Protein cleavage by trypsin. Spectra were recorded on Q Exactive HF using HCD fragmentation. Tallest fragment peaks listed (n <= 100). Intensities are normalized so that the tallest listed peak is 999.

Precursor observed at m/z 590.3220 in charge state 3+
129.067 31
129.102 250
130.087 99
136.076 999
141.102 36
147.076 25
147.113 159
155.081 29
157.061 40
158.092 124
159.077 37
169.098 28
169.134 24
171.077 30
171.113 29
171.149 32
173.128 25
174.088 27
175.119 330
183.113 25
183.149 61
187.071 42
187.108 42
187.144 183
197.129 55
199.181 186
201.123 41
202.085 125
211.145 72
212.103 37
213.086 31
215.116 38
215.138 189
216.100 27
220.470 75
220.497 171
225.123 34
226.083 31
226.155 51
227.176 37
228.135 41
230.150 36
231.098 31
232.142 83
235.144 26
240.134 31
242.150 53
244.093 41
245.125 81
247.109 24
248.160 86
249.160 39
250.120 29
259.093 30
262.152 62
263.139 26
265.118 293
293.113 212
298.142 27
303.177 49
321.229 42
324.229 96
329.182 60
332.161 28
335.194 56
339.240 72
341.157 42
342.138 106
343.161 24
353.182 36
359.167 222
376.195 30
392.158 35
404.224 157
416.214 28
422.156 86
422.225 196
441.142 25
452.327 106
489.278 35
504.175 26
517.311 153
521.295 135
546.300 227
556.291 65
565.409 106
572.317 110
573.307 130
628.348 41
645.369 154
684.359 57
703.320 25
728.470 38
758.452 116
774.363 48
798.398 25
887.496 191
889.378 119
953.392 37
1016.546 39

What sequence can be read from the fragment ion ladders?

A precursor at m/z 590.3220 with charge 3+ means a neutral mass of 1767.944 Da.

y series, read from the C-terminus, starting from water plus a proton (19.018):
y1 147.113: +128.095 = K
y2 248.160: +101.047 = T
y3 335.194: +87.034 = S
y4 422.225: +87.031 = S
y5 521.295: +99.070 = V
y6 684.359: +163.064 = Y
y7 798.398: +114.039 = N
How far from the last y ion to MH+? 970.55 = a stretch that the mass alone does not identify

We read the b series from the N-terminus, starting from a proton (1.007):
b2 226.155: +225.148 = a gap that could be K + P
b3 339.240: +113.085 = L/I
b4 452.327: +113.087 = L/I
b5 565.409: +113.082 = L/I
b6 728.470: +163.061 = Y

The complement of y 798.398 lies 243.09 from b 728.470: a gap that could be D + Q, or E + N, or G + W

Putting the steps together: [225.148]LLLY[243.09]NYVSSTK. This is not a full sequence. I and L are not distinguished.

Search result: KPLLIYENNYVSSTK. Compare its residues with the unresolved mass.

KP weighs 225.148, for the gap of 225.148.
EN weighs 243.086, for the gap of 243.09.
The whole peptide comes to 1767.941 Da, against 1767.944 measured.

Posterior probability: 0.99
Ion assignments: 147.113 = y1, 248.160 = y2, 335.194 = y3, 422.225 = y4, 521.295 = y5, 684.359 = y6, 798.398 = y7, 226.155 = b2, 339.240 = b3, 452.327 = b4, 565.409 = b5, 728.470 = b6, 129.102 = y1-18, 130.087 = y1-17, 230.150 = y2-18, 321.229 = b3-18, 324.229 = internal PLL, 392.158 = internal NNY, 136.076 = immonium Y